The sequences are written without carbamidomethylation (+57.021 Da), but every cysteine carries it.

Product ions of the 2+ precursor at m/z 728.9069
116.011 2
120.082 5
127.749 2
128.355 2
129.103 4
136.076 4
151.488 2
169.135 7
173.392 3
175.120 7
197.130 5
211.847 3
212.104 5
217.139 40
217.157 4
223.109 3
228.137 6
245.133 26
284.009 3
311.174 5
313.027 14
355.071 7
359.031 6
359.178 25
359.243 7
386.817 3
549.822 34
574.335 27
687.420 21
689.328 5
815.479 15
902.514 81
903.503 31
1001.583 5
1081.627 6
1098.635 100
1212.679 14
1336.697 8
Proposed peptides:
  MLNPVSQLSQAIR, 99%
Modifications: none | Mass error: +8.5 ppm | Precursor neutral mass: 1455.799 Da
Ions assigned: 169.135 PV-CO internal; 175.120 y1; 197.130 PV internal; 212.104 NP internal; 217.139 a2; 228.137 LN internal; 245.133 b2; 311.174 NPV internal; 359.178 b3; 359.243 y3; 549.822 y10++; 574.335 y5; 687.420 y6; 815.479 y7; 902.514 y8; 1001.583 y9; 1098.635 y10; 1212.679 y11

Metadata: The origin of the sample is Homo sapiens. Fragmentation: HCD.